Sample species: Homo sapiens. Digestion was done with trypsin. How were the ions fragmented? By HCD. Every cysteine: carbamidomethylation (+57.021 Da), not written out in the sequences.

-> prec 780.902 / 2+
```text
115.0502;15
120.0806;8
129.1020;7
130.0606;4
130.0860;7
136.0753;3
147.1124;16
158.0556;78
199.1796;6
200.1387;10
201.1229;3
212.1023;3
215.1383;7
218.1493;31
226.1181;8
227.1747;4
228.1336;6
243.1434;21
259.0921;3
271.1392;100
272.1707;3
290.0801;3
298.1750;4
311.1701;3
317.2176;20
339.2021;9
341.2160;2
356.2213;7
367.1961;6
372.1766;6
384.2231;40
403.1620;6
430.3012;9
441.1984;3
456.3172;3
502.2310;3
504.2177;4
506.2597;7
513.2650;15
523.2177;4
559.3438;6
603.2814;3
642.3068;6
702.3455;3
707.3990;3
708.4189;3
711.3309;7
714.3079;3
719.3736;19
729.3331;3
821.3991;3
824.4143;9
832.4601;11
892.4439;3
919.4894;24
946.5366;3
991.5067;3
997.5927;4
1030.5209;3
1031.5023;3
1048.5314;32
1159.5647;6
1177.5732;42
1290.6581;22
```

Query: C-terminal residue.
Lysine, K.

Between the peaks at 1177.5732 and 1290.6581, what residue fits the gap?
A difference of 113.0849 is observed; it matches leucine or isoleucine (L/I), residue mass 113.0841.

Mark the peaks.
- y1+ +K, 147.1124
- y2+ +A, 218.1493
- y3+ +V, 317.2176
- y4+ +L, 430.3012
- y5+ +E, 559.3438
- y6+ +C, 719.3736
- y7+ +L, 832.4601
- y8+ +S, 919.4894
- y9+ +E, 1048.5314
- y10+ +E, 1177.5732
- y11+ +L, 1290.6581
- b1+ +[+43.0058]-N, 158.0556
- b2+ +I, 271.1392
- b3+ +L, 384.2231
- b4+ +E, 513.2650
- b5+ +E, 642.3068
- b6+ +S, 729.3331
- y1-H2O+, 129.1020
- y1-NH3+, 130.0860
- y2-H2O+, 200.1387
- y2-NH3+, 201.1229
- y6-NH3+, 702.3455
- y9-H2O+, 1030.5209
- y9-NH3+, 1031.5023
- y10-H2O+, 1159.5647
- b3-NH3+, 367.1961
- b6-H2O+, 711.3309
- b7-H2O+, 824.4143
- a1+, 130.0606
- a2+, 243.1434
- int. IL-CO, 199.1796
- int. IL, 227.1747
- int. EE, 259.0921
- int. CE, 290.0801
- int. LEE, 372.1766
- int. LCE, 403.1620
- int. CELV, 502.2310

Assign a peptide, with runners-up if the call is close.
[+43.0058]-NILEESLCELVAK (0.99)